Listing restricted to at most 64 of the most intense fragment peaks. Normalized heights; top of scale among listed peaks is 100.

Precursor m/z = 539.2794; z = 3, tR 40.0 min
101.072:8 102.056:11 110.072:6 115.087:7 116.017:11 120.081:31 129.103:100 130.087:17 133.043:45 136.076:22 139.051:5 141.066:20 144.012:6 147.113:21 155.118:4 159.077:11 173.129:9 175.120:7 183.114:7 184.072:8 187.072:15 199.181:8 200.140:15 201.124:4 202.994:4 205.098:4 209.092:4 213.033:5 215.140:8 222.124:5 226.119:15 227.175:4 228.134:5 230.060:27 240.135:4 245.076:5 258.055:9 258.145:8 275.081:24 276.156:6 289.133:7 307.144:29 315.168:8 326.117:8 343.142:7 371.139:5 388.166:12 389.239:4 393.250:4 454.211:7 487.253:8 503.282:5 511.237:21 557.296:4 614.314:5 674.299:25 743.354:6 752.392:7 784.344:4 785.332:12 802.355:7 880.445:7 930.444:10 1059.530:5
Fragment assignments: 129.103 is y1-H2O; 147.113 is y1; 130.087 is y1-NH3; 187.072 is b2; 159.077 is a2; 102.056 is imm. E; 101.072 is imm. Q; 258.145 is y2-H2O; 743.354 is b7; 276.156 is y2; 1059.530 is y9; 614.314 is y5-NH3; 503.282 is y4; 389.239 is y3; 557.296 is b5
Peptide: ADELKADLEQNIEK
Estimated probability: 90%
Other contenders: none in contention
Mass error: +3.9 ppm
Bonds covered: 7 of 13
From protein: Uncharacterized protein (HMPREF9195_00429, A0AA87NTM1)
Position in protein: 798-811
Neutral mass: 1614.816 Da
Stretches of unproven order: A1-D2, E3-K5, A6-D7, L8-Q10

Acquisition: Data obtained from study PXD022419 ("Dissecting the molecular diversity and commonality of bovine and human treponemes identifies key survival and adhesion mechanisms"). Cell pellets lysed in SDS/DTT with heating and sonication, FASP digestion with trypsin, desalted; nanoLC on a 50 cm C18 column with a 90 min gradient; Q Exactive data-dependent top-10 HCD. Experimental condition: material: cell pellet. The enzyme used for digestion was trypsin. The data come from Q Exactive.